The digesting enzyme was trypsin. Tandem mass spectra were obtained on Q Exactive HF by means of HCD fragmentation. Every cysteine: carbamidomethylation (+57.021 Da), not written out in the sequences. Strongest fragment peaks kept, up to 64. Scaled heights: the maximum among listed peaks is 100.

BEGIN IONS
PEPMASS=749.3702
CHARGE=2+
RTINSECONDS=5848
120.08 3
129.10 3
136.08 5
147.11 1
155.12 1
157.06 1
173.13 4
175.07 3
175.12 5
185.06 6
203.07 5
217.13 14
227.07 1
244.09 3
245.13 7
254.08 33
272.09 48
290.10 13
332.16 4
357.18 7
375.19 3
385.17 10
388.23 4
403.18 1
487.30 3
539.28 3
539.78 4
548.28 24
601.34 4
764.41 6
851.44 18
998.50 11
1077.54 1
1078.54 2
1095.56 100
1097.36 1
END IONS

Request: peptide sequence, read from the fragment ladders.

Precursor: m/z 749.3702; charge: 2+; neutral mass: 1496.726 Da.

Reading from the C-terminal end, the y series starts at water plus a proton (19.018):
y1 175.12: +156.10 = R
y 388.23: +213.11 = a gap that may be G + R, or N + V (this step gives no order)
y 487.30: +99.07 = V
y 601.34: +114.04 = N
y 764.41: +163.07 = Y
y 851.44: +87.03 = S
y 998.50: +147.06 = F
y 1095.56: +97.06 = P
Subtract the last y ion from the whole peptide (MH+): 402.17 = unidentified residues

For the b series, read from the N-terminus and start from a proton (1.007):
b2 203.07: +202.06 = a gap that may be A + M, or D + S (this step gives no order)
b3 290.10: +87.03 = S
b4 403.18: +113.08 = L/I

Partial sequence: [202.06 Da]SLPFSYNV[213.11 Da]R. Read L as L or I.

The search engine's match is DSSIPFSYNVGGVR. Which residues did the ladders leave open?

202.06 Da is DS, whose residues add up to 202.059.
213.11 Da is GGV, whose residues add up to 213.111.
The whole peptide comes to 1496.726 Da, against 1496.726 measured.

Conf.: confident
Peak assignments:
175.12  y1 +R
388.23  y4 +GGV
487.30  y5 +V
601.34  y6 +N
764.41  y7 +Y
851.44  y8 +S
998.50  y9 +F
1095.56  y10 +P
548.28  y10^2
203.07  b2 +DS
290.10  b3 +S
403.18  b4 +I
1077.54  y10-18
1078.54  y10-17
539.28  y10-18^2
185.06  b2-18
272.09  b3-18
385.17  b4-18
175.07  a2
375.19  a4
217.13  int PF-28
245.13  int PF
332.16  int PFS
120.08  immonium F
136.08  immonium Y